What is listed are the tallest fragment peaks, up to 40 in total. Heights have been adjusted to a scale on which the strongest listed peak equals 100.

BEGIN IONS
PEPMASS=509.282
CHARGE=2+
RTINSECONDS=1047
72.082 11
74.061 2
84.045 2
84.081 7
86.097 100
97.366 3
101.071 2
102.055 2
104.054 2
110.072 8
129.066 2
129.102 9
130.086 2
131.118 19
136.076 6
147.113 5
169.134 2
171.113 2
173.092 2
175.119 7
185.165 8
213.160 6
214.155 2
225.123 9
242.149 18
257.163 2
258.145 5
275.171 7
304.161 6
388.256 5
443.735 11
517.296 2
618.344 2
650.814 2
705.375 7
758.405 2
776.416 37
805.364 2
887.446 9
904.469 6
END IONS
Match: IQASTELQK (confident)
PTMs: none
Explained intensity: 75%
Bonds covered: 8 of 8
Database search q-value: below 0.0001
From protein: Uncharacterized protein (Pden_1226, A1B1D7)
Position in protein: 148-156
Taxon: Paracoccus denitrificans
Measured neutral mass: 1016.549 Da
Stretches of unproven order: none
Marked peaks: 74.061 imm(T) | 84.045 imm(E-18) | 84.081 imm(K-17) | 86.097 imm(L/I) | 101.071 imm(Q) | 102.055 imm(E) | 129.102 y(1)-18 | 130.086 y(1)-17 | 147.113 y(1) | 214.155 a(2) | 225.123 b(2)-17 | 242.149 b(2) | 257.163 y(2)-18 | 258.145 y(2)-17 | 275.171 y(2) | 388.256 y(3) | 443.735 y(8)-18^2+ | 517.296 y(4) | 618.344 y(5) | 705.375 y(6) | 758.405 y(7)-18 | 776.416 y(7) | 887.446 y(8)-17 | 904.469 y(8)

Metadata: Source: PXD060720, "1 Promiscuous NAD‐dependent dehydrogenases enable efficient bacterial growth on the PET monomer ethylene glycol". The sample originates from Paracoccus denitrificans SD1. Sample details: material: cells. Digestion of the proteins employed trypsin. For these measurements the instrument was Orbitrap Exploris 480 and fragmentation was done by HCD.